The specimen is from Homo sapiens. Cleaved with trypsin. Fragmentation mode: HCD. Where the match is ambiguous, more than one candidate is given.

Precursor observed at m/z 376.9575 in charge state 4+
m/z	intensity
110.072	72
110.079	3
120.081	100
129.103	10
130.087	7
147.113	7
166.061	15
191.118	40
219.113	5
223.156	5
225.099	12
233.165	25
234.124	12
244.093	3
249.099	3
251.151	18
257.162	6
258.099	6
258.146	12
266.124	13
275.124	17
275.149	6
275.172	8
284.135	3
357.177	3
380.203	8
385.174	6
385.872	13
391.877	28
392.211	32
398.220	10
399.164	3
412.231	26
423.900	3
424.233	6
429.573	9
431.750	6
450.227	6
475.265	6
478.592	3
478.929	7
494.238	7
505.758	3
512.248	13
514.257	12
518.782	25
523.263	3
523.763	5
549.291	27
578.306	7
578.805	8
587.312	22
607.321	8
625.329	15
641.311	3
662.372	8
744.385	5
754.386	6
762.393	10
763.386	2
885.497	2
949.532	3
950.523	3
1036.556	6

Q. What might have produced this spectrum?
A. AFIHSSSLIHHQK
ID confidence: 99%

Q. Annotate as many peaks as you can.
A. y1 +K (147.113), y2 +Q (275.172), y3 +H (412.231), y4 +H (549.291), y4++ (275.149), y5 +I (662.372), y7++ +SL (431.750), y8 +S (949.532), y8++ (475.265), y9 +S (1036.556), y9++ (518.782), y10++ +H (587.312), y10+++ (391.877), y11+++ +I (429.573), y12+++ +F (478.592), b2 +AF (219.113), y1-H2O (129.103), y1-NH3 (130.087), y2-H2O (257.162), y2-NH3 (258.146), y10-H2O++ (578.306), a2 (191.118), internal-IH-CO (223.156), internal-HS (225.099), internal-IH (251.151), internal-HQ (266.124), internal-HH (275.124), internal-FIH (398.220), internal-HSSS (399.164), H immonium (110.072), F immonium (120.081), y10+++ isotope (392.211), y10-H2O++ isotope (578.805)